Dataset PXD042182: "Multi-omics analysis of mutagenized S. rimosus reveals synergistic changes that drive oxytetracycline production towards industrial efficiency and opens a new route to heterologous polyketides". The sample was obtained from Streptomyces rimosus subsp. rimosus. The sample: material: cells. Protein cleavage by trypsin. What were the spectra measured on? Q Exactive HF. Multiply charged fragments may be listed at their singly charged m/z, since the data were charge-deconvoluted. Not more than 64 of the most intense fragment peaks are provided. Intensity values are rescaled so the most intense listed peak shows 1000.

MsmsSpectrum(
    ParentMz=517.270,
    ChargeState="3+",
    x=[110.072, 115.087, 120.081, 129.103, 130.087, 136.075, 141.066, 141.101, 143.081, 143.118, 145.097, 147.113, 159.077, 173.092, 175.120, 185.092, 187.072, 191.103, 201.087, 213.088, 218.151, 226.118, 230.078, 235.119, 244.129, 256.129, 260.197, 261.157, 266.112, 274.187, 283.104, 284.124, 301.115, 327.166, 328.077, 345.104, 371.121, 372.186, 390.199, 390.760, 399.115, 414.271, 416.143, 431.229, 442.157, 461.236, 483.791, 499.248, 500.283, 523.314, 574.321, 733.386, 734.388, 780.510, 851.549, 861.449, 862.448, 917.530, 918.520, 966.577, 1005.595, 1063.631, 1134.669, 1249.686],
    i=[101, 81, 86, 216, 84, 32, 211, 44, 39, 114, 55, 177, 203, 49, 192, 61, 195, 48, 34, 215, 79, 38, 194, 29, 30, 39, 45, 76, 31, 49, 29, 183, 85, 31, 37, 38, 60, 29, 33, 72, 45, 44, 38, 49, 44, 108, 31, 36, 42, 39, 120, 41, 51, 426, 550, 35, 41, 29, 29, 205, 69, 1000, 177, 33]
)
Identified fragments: y10 1063.63, y8 851.55, y7 780.51, y1-H2O 129.10, int. PD 213.09, y9 966.58, a2 159.08, b2 187.07, int. DN 230.08, int. DAP 284.12, y1 147.11, y11 1134.67, b3 301.12, y1-NH3 130.09, y2 218.15, y7²⁺ 390.76, int. PD-CO 185.09, b4-NH3 399.12, y4 414.27, y10-H2O²⁺ 523.31, b4 416.14, int. DND 345.10, y12 1249.69, y9²⁺ 483.79, b3-H2O 283.10
Proposed peptide: ADNDAPDAPLRPVAK - 99%
Modified residues: none
Calculated mass: 1548.7896 Da
Intensity explained: 66%
Bonds covered: 10 of 14
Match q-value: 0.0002
Taxon: Streptomyces rimosus
Neutral mass: 1548.788 Da